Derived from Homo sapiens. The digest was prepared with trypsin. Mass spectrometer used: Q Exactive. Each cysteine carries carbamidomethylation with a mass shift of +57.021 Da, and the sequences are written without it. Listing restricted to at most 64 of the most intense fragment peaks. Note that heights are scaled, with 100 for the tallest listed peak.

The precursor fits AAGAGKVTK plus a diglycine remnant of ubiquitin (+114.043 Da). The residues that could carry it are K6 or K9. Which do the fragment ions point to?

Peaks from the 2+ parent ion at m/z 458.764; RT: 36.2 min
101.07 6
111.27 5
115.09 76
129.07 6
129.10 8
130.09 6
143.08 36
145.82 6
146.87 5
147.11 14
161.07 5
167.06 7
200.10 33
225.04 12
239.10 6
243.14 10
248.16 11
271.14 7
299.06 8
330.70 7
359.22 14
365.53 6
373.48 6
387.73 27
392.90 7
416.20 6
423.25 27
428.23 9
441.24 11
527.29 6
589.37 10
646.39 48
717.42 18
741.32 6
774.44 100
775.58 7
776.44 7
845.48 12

The modification resides on K6; written in full, AAGAGK[+114.0429]VTK. The evidence from y1 at 147.11 and y2 at 248.16 fits K6 and not K9.

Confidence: almost certain
Peak annotations: int(AG-CO) 101.07 | a2 115.09 | int(AG) 129.07 | y1-H2O 129.10 | y1-NH3 130.09 | b2 143.08 | y1 147.11 | b3 200.10 | a4 243.14 | y2 248.16 | b4 271.14 | y6++ 359.22 | y7++ 387.73 | y8++ 423.25 | y4 589.37 | y5 646.39 | y6 717.42 | y7 774.44 | y8 845.48